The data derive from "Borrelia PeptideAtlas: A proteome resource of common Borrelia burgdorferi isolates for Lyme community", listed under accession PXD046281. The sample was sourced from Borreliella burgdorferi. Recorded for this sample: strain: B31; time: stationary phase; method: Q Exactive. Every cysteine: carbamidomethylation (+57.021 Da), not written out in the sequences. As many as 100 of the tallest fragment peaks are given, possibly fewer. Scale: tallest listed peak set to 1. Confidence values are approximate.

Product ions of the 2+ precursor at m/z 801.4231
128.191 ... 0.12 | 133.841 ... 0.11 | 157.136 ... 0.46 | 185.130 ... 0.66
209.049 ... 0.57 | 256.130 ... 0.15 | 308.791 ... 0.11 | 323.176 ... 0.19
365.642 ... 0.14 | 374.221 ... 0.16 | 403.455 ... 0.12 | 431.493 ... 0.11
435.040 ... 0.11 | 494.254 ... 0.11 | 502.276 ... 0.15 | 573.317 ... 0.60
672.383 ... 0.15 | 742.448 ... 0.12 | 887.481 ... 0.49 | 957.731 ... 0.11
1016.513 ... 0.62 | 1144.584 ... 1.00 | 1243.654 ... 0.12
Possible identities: no confident match
Observed mass: 1600.832 Da